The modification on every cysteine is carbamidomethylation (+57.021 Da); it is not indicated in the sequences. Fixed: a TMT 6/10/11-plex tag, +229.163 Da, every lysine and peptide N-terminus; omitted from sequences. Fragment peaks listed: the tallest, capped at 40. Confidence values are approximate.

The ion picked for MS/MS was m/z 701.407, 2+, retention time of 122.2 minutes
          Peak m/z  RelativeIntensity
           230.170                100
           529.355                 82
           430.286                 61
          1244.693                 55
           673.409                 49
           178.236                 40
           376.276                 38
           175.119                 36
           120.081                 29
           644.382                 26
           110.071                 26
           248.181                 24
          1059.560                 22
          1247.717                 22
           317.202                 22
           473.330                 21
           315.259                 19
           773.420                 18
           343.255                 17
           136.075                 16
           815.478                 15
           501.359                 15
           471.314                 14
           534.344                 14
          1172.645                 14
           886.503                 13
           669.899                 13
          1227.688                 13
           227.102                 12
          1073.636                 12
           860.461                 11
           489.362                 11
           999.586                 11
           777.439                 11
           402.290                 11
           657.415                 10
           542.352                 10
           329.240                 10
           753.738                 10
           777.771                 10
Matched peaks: 175.119 y1 +R, 860.461 y7, 1059.560 y9 +QA, 343.255 b1 +L, 471.314 b2 +Q, 542.352 b3 +A, 773.420 b5 +AC, 886.503 b6 +L, 999.586 b7 +L, 1227.688 b9 +LD, 315.259 a1, 230.170 tag ion
Possible identities:
* LQAACLLLDR [99%]
Molecular formula: C58[13C]4H109N16[15N]O17S; Theoretical neutral mass: 1400.8013 Da; Intensity explained: 30%; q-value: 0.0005; Taxon: Felis catus; Observed mass: 1400.799 Da; Residues the ladder does not order: A4-C5, L8-D9

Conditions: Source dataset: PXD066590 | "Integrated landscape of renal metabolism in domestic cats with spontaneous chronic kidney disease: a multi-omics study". The biological source of the sample is Felis catus. Experimental condition: material: kidney medulla. The digesting enzyme was trypsin. The measurements were made on Orbitrap Fusion Lumos.